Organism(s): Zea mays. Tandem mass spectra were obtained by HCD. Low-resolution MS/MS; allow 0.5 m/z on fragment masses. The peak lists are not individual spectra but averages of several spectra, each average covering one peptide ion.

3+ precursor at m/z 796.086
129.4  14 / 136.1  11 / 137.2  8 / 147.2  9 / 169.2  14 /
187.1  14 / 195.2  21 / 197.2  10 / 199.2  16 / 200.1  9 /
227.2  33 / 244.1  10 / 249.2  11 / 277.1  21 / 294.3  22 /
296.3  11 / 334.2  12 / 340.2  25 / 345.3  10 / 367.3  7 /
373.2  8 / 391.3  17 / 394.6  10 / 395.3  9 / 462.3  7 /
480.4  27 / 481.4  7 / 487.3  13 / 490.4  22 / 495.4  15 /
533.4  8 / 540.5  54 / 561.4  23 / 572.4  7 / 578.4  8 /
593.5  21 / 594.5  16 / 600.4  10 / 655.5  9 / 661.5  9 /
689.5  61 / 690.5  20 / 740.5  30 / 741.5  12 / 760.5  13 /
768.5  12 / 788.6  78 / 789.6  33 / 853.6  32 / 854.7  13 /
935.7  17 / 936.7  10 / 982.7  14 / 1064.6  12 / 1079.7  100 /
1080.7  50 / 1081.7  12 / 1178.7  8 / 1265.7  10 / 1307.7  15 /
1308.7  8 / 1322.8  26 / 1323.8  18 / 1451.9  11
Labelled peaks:
* 147.2 = y1
* 195.2 = b2
* 294.3 = y2
* 345.3 = b7(2+)
* 373.2 = b4-H2O
* 391.3 = b4
* 480.4 = y4
* 481.4 = y4+i
* 490.4 = b5
* 540.5 = y9(2+)
* 561.4 = b6 or b11(2+)
* 593.5 = y5
* 661.5 = a7
* 689.5 = b7
* 690.5 = b7+i
* 740.5 = y6
* 741.5 = y6+i
* 760.5 = a8
* 788.6 = b8
* 789.6 = b8+i
* 853.6 = y7
* 854.7 = y7+i
* 935.7 = b9
* 936.7 = b9+i
* 982.7 = y8
* 1064.6 = b10
* 1079.7 = y9
* 1080.7 = y9+i
* 1178.7 = b12
* 1265.7 = y11
* 1307.7 = b13
* 1308.7 = b13+i
* 1322.8 = y12
* 1323.8 = y12+i
* 1451.9 = y13
Candidates, best first:
  GHPVVAQVFEGGEPELFLSVFK (prob. 99%)
Elemental formula: C113H168N26O31; Monoisotopic mass: 2385.2369 Da; Matched intensity: 70%; Order taken from the database: G1-H2, P3-V4, A6-Q7, S19-V20